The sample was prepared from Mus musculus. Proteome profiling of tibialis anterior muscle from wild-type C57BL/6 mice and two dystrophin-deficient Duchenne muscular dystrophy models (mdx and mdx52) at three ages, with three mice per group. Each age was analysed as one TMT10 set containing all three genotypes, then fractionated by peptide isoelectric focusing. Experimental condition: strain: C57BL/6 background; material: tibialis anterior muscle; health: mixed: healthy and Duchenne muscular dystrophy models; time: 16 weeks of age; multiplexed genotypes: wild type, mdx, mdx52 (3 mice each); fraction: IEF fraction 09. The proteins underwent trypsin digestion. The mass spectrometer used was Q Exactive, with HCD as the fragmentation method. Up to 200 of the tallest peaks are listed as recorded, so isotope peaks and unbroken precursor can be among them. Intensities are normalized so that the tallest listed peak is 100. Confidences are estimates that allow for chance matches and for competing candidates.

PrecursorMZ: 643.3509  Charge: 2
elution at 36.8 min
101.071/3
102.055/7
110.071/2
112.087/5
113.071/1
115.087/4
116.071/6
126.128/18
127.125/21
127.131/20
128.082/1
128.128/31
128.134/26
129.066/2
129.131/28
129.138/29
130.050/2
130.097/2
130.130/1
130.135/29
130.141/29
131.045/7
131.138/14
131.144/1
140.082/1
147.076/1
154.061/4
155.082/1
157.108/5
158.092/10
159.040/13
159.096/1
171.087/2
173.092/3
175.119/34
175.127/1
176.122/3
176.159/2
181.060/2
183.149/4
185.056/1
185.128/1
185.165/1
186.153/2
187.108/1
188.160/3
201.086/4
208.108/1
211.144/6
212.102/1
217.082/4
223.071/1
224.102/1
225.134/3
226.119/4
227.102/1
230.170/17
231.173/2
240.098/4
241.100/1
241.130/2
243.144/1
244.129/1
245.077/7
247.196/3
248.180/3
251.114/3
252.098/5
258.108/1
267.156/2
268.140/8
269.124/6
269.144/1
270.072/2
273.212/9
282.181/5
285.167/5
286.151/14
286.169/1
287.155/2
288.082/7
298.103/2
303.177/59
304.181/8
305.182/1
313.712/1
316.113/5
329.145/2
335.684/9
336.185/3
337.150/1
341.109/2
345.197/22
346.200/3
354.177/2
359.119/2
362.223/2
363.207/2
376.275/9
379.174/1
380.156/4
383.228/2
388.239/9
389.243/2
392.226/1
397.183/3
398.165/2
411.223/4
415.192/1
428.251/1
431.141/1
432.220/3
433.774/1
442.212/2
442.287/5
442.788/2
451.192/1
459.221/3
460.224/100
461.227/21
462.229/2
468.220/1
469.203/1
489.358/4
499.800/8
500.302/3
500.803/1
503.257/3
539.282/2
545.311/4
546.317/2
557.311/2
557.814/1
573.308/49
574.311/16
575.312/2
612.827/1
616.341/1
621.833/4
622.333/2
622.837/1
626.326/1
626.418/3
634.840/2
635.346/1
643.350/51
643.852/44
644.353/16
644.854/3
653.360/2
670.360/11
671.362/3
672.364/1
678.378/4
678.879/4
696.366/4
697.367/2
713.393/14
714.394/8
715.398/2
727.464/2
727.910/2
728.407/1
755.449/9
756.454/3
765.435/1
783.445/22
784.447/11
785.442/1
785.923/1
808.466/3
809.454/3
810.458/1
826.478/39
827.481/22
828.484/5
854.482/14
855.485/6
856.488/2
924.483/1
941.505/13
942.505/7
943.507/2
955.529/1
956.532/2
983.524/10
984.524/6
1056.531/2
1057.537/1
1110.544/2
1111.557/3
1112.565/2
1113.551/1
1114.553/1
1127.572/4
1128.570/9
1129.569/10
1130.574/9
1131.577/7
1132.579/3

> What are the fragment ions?
175.119: y1, 303.177: y2, 432.220: y3, 503.257: y4, 616.341: y5, 713.393: y6, 826.478: y7, 941.505: y8, 345.197: b1, 460.224: b2, 573.308: b3, 670.360: b4, 783.445: b5, 854.482: b6, 983.524: b7, 157.108: y1-H2O, 158.092: y1-NH3, 285.167: y2-H2O, 286.151: y2-NH3, 415.192: y3-NH3, 696.366: y6-NH3, 808.466: y7-H2O, 809.454: y7-NH3, 924.483: y8-NH3, 442.212: b2-H2O, 765.435: b5-H2O, 545.311: a3, 755.449: a5, 955.529: a7, 634.840: precursor-NH3^2, 643.350: precursor^2, 173.092: internal AE-CO, 183.149: internal LP-CO, 185.128: internal LA, 201.086: internal AE, 211.144: internal LP, 240.098: internal EQ-H2O, 258.108: internal EQ, 282.181: internal PLA, 329.145: internal AEQ, 411.223: internal PLAE, 539.282: internal PLAEQ, 101.071: imm Q, 102.055: imm E, 112.087: imm R-NH3, 230.170: cleaved tag, 126.128: reporter ion, 127.125: reporter ion, 127.131: reporter ion, 128.128: reporter ion, 128.134: reporter ion, 129.131: reporter ion, 129.138: reporter ion, 130.130: reporter ion, 130.135: reporter ion, 130.141: reporter ion, 131.138: reporter ion, 131.144: reporter ion, 159.096: y1-NH3+i, 176.122: y1+i, 231.173: cleaved tag+i, 241.100: internal EQ-H2O+i, 286.169: y2-H2O+i, 287.155: y2-NH3+i, 304.181: y2+i, 305.182: y2+2i, 346.200: b1+i, 461.227: b2+i, 462.229: b2+2i, 546.317: a3+i, 574.311: b3+i, 575.312: b3+2i, 635.346: precursor-NH3^2+i, 643.852: precursor^2+i, 644.353: precursor^2+2i, 644.854: precursor^2+3i, 671.362: b4+i, 672.364: b4+2i, 697.367: y6-NH3+i, 714.394: y6+i, 715.398: y6+2i, 756.454: a5+i, 784.447: b5+i, 810.458: y7-NH3+i, 827.481: y7+i, 828.484: y7+2i, 855.485: b6+i, 856.488: b6+2i, 942.505: y8+i, 943.507: y8+2i, 984.524: b7+i

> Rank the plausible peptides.
[TMT6plex]-DDLPLAEQR (prob. 0.99)

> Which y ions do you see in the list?
y1, y2, y3, y4, y5, y6, y7 and y8.

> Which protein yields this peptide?
Sarcoplasmic/endoplasmic reticulum calcium ATPase 1 (Atp2a1, Q8R429), residues 659 to 667.